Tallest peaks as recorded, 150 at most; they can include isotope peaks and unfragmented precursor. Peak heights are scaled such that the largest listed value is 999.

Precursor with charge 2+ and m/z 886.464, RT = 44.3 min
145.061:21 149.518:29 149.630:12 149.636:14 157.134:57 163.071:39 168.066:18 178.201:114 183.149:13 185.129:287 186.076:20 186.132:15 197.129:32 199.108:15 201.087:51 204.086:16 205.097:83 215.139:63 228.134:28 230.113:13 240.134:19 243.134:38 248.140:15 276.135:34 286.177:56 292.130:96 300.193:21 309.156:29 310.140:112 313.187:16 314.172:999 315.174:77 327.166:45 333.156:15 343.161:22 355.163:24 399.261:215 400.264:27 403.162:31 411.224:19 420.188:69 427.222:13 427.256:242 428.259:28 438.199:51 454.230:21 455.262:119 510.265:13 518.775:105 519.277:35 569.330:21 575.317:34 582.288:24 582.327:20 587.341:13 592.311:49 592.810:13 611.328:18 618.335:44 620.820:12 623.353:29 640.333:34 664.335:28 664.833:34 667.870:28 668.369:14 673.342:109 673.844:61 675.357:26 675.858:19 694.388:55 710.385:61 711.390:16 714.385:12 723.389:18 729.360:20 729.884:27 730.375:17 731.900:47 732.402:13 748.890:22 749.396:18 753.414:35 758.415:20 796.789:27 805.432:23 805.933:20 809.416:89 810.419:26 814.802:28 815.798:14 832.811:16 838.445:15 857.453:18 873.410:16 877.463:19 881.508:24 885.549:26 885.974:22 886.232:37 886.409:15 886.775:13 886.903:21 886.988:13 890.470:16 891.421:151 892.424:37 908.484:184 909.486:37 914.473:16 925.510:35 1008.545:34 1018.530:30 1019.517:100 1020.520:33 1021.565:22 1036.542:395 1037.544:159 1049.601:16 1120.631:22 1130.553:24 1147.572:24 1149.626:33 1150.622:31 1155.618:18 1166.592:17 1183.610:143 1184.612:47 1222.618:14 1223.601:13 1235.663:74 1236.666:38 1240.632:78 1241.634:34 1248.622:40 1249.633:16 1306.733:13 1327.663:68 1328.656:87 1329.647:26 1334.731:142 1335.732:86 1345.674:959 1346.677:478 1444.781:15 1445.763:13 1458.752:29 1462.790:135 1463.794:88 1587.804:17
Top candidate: IAEIPTQKPAADVQFGS 99%
Mods: none
Chemical formula: C79H126N20O26
Backbone bonds with an ion: 13 of 16
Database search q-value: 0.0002
Organism: Physcomitrium patens
What each peak is: 163.071 = y2, 310.140 = y3, 438.199 = y4, 891.421 = y9, 1019.517 = y10, 510.265 = y10(2+), 1147.572 = y11, 1248.622 = y12, 1345.674 = y13, 673.342 = y13(2+), 1458.752 = y14, 729.884 = y14(2+), 1587.804 = y15, 185.129 = b2, 314.172 = b3, 427.256 = b4, 753.414 = b7, 881.508 = b8, 1049.601 = b10, 1120.631 = b11, 1235.663 = b12, 618.335 = b12(2+), 1334.731 = b13, 667.870 = b13(2+), 1462.790 = b14, 731.900 = b14(2+), 805.432 = b15(2+), 145.061 = y2-H2O, 292.130 = y3-H2O, 420.188 = y4-H2O, 873.410 = y9-H2O, 1130.553 = y11-NH3, 1327.663 = y13-H2O, 1328.656 = y13-NH3, 664.335 = y13-H2O(2+), 664.833 = y13-NH3(2+), 1444.781 = b14-H2O, 1445.763 = b14-NH3, 723.389 = b14-NH3(2+), 157.134 = a2, 286.177 = a3, 399.261 = a4, 1306.733 = a13, 877.463 = prec-H2O(2+), 199.108 = internal-PT, 201.087 = internal-AE, 205.097 = internal-FG, 215.139 = internal-EI-CO, 228.134 = internal-VQ, 230.113 = internal-TQ, 240.134 = internal-PAA, 243.134 = internal-EI, 248.140 = internal-QF-CO, 276.135 = internal-QF, 309.156 = internal-PTQ-H2O, 327.166 = internal-PTQ, 333.156 = internal-QFG, 343.161 = internal-DVQ, 355.163 = internal-PAAD, 411.224 = internal-AEIP, 454.230 = internal-PAADV, 455.262 = internal-PTQK, 582.288 = internal-PAADVQ, 623.353 = internal-PTQKPA, 186.132 = b2 isotope, 315.174 = b3 isotope, 400.264 = a4 isotope, 428.259 = b4 isotope, 668.369 = b13(2+) isotope, 673.844 = y13(2+) isotope, 732.402 = b14(2+) isotope, 805.933 = b15(2+) isotope, 892.424 = y9 isotope, 1020.520 = y10 isotope, 1236.666 = b12 isotope, 1249.633 = y12 isotope, 1335.732 = b13 isotope, 1346.677 = y13 isotope, 1463.794 = b14 isotope

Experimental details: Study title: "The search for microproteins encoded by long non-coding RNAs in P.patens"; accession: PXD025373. The biological source of the sample is Physcomitrium patens. Conditions of this sample: material: gametophore; extract: endogenous peptides. Enzyme: none (no digestion step). MS2 spectra: HCD, acquired on Q Exactive HF.